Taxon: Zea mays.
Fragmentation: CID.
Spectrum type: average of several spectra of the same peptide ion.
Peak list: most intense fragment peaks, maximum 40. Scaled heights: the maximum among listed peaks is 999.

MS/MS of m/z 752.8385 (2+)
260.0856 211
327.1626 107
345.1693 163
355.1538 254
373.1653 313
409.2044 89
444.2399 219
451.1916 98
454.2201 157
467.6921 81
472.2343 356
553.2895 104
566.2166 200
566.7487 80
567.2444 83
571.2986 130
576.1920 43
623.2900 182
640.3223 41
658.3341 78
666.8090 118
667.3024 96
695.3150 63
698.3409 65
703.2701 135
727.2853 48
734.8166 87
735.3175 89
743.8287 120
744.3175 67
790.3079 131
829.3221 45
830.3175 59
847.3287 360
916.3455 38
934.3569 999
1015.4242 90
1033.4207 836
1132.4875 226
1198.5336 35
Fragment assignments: {"451.1916": "y4", "566.2166": "y5", "703.2701": "y6", "790.3079": "y7", "847.3287": "y8", "934.3569": "y9", "467.6921": "y9 2+", "1033.4207": "y10", "1132.4875": "y11", "566.7487": "y11 2+", "623.2900": "y12 2+", "666.8090": "y13 2+", "695.3150": "y14 2+", "260.0856": "b3", "373.1653": "b4", "472.2343": "b5", "571.2986": "b6", "658.3341": "b7", "1198.5336": "b13", "829.3221": "y8-H2O", "916.3455": "y9-H2O", "1015.4242": "y10-H2O", "355.1538": "b4-H2O", "454.2201": "b5-H2O", "553.2895": "b6-H2O", "640.3223": "b7-H2O", "345.1693": "a4", "444.2399": "a5", "743.8287": "prec-H2O 2+", "744.3175": "prec-NH3 2+", "567.2444": "y11 2+ isotope", "667.3024": "y13 2+ isotope"}
Candidates:
1. DGSIVVSGSHDGSC[+57.0215]K: 0.99
Modifications: carbamidomethylation on C14
Chemical formula: C59H97N19O25S
Monoisotopic mass: 1503.6624 Da
Explained intensity: 91%
Residues the ladder does not order: G12-S13, C14-K15